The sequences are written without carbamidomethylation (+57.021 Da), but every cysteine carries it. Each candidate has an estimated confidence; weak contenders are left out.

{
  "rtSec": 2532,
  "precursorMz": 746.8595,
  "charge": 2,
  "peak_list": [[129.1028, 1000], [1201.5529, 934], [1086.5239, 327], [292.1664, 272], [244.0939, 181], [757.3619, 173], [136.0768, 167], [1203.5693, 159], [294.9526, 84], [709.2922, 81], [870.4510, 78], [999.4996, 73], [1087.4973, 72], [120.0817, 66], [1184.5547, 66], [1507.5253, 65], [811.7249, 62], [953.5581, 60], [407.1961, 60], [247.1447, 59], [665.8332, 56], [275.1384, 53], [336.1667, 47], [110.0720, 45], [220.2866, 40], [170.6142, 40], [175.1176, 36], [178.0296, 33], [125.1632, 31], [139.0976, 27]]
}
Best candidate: YKN(+0.98)SEINFSFSR, probability 0.99
Modified residues: deamidation on N3; Formula: C67H97N17O22; Mass error: +3.4 ppm; Explained intensity: 50%; Cleavages seen: 6 of 11; Source protein: Protein phosphatase Mn(2+)-dependent 1K (PPM1K, Q8N3J5); Species: Homo sapiens
Ions assigned: imm. F 120.0817, imm. Y 136.0768, y1 175.1176, b2-NH3 275.1384, b2 292.1664, b3 407.1961, y6 757.3619, y7 870.4510, y8 999.4996, y9 1086.5239, y10 1201.5529

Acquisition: This one is from Homo sapiens. Proteins were subjected to digestion with trypsin. The experiment used HCD for fragmentation.